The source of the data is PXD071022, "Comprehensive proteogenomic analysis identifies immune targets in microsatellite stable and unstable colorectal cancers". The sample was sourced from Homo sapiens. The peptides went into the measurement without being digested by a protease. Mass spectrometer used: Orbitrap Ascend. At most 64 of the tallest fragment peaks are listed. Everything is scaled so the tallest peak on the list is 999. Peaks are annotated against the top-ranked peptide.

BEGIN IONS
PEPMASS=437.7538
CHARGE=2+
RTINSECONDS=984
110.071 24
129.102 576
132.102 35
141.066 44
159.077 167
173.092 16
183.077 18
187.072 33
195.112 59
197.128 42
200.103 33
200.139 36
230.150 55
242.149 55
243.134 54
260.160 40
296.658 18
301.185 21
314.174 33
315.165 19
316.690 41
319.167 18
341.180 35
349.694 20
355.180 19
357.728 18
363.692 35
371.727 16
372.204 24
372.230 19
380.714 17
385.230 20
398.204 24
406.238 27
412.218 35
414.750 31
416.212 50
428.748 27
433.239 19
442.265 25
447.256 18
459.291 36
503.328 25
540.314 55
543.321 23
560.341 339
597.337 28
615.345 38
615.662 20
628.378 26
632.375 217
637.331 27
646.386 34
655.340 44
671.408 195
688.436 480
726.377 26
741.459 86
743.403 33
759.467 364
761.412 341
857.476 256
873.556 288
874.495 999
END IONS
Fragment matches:
- 132.10: y1
- 260.16: y2
- 459.29: y4
- 230.15: y4++
- 560.34: y5
- 688.44: y6
- 759.47: y7
- 187.07: b2
- 315.17: b3
- 416.21: b4
- 615.35: b6
- 743.40: b7
- 372.20: b7++
- 242.15: y2-H2O
- 243.13: y2-NH3
- 314.17: y3-NH3
- 442.27: y4-NH3
- 543.32: y5-NH3
- 671.41: y6-NH3
- 741.46: y7-H2O
- 371.73: y7-NH3++
- 398.20: b4-H2O
- 597.34: b6-H2O
- 726.38: b7-NH3
- 363.69: b7-NH3++
- 159.08: a2
- 428.75: prec-H2O++
- 874.50: prec
- 301.19: int(AKT)
Best match: DAKTKAQL
Confidence: confident, 99%
Runners-up: none in contention
Modifications: none
Chemical formula: C37H67N11O13
Calculated monoisotopic mass: 873.4920 Da
Bond coverage: 6 of 7
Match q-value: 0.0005
Observed mass: 873.493 Da
Residues the ladder does not order: K5-A6